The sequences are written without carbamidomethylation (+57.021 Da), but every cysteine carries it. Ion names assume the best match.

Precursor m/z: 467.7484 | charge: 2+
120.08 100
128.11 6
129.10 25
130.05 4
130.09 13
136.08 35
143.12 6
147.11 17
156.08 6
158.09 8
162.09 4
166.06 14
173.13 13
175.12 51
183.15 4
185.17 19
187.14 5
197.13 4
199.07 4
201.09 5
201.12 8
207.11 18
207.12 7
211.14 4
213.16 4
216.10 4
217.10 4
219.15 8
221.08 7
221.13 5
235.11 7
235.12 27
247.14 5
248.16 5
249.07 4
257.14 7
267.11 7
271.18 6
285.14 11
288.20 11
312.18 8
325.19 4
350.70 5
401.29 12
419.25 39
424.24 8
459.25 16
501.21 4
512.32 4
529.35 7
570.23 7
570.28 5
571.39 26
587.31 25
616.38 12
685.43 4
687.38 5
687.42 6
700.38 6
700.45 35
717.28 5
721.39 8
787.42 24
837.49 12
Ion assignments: 120.08 -> immonium F, 175.12 -> y1, 587.31 -> y4, 787.42 -> y6, 207.11 -> a2, 459.25 -> y3, 158.09 -> y1-NH3, 312.18 -> y2, 235.11 -> b2, 350.70 -> y5 2+, 570.28 -> y4-NH3, 217.10 -> b2-H2O
Hits:
1. FSLQFHR	firm, 99%
Modified residues: none; Chemical formula: C44H63N13O10; Theoretical neutral mass: 933.4821 Da; Precursor error: +0.2 ppm; Explained intensity: 34%; Cleavages seen: 6 of 6; From protein: Mitogen-activated protein kinase kinase kinase 1 (MAP3K1, Q13233); Position in protein: 1025-1031; Protein's organism: Homo sapiens
Probably co-isolated: HFSESEASQILR/3 at m/z 468.57, with 285.14 -> b2, 288.20 -> y2, 401.29 -> y3, 501.21 -> b4, 529.35 -> y4, 616.38 -> y5, 687.42 -> y6, 717.28 -> b6

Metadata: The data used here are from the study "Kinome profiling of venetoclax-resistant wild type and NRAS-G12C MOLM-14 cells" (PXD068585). Organism: Homo sapiens. Experimental condition: strain: MOLM-14; material: cells; genotype: NRAS G12C; extract: multiplexed kinase inhibitor bead enrichment. The enzyme used for digestion was trypsin. The spectra come from Q Exactive HF, and fragmentation was by HCD.